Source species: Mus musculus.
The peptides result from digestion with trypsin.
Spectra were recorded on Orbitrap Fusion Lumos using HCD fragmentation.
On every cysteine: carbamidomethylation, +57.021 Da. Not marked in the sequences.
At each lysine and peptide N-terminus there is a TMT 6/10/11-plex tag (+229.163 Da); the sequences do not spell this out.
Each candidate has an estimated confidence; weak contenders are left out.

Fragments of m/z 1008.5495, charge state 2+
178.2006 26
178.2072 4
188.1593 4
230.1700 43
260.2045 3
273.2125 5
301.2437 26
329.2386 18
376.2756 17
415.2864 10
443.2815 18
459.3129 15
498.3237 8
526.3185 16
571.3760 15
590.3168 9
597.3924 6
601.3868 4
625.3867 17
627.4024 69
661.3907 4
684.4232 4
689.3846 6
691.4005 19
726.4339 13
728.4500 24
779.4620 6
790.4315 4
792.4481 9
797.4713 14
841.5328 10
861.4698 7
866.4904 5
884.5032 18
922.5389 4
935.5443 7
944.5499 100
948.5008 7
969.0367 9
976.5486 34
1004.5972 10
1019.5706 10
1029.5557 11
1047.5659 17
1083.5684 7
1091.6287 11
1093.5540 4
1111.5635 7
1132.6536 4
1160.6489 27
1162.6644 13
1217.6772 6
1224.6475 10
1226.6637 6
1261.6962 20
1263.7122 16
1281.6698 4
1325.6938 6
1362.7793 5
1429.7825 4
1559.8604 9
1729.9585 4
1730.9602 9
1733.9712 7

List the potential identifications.
VNM(ox)VTASYITPAM(ox)K (confidence 99%)

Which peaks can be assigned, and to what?
627.4024 = y4-CH4SO, 230.1700 = whole tag, 976.5486 = precursor-CH4SO++, 1160.6489 = b9-CH4SO, 301.2437 = a1, 728.4500 = y5-CH4SO, 1261.6962 = b10-CH4SO, 691.4005 = y4, 884.5032 = b7-CH4SO, 329.2386 = b1, 443.2815 = b2, 376.2756 = y1, 625.3867 = b4-CH4SO, 1047.5659 = b8-CH4SO, 526.3185 = b3-CH4SO, 1263.7122 = y10-CH4SO, 459.3129 = y2-CH4SO, 797.4713 = b6-CH4SO, 726.4339 = b5-CH4SO, 1162.6644 = y9-CH4SO, 1091.6287 = y8-CH4SO, 841.5328 = y6-CH4SO, 1004.5972 = y7-CH4SO, 1224.6475 = b9, 415.2864 = a2, 792.4481 = y5, 590.3168 = b3, 861.4698 = b6, 1111.5635 = b8, 948.5008 = b7, 1083.5684 = a8, 1226.6637 = y9, 689.3846 = b4, 1325.6938 = b10, 1362.7793 = y11-CH4SO, 1429.7825 = b12-CH4SO, 661.3907 = a4, 1093.5540 = b8-H2O, 790.4315 = b5

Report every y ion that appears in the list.
y1, y4, y5 and y9.